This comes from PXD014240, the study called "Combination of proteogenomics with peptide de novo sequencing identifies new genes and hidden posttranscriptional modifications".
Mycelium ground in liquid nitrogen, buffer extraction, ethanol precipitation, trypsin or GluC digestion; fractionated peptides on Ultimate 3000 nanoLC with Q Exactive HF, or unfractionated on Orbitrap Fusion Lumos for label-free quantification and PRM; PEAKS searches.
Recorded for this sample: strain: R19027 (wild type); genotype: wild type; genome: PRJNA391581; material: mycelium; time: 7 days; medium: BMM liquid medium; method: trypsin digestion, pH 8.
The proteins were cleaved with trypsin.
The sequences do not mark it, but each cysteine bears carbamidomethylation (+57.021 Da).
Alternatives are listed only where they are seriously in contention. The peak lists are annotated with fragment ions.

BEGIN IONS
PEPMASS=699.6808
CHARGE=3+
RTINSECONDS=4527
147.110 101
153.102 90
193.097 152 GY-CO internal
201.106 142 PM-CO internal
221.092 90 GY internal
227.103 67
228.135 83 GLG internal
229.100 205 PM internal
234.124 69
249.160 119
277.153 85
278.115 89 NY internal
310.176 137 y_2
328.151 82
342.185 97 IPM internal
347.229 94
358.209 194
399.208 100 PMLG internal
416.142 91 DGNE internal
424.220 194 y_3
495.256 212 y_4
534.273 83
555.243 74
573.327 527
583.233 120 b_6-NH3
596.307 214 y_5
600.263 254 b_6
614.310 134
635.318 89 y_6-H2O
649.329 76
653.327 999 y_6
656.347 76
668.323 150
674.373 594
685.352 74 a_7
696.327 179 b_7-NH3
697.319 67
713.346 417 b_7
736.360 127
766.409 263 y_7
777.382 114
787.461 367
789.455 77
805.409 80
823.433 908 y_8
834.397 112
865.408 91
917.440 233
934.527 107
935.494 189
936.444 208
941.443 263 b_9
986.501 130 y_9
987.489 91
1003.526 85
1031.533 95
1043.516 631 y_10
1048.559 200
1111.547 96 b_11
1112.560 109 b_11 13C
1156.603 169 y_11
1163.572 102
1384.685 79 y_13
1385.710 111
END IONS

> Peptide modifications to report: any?
No.

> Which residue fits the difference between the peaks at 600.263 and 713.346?
Between the peaks lies a gap of 113.083, matching leucine or isoleucine (L/I), for which the residue mass is 113.084.

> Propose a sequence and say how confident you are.
LADGNEIPMLGYGLGTANYK, 99%
Likely co-fragmented peptide: YLLDPLFENQESGAYPNK, 3+, precursor 700.01. Ions: 277.15 [b_2], 358.21 [y_3], 649.33 [y_6], 736.36 [y_7], 865.41 [y_8]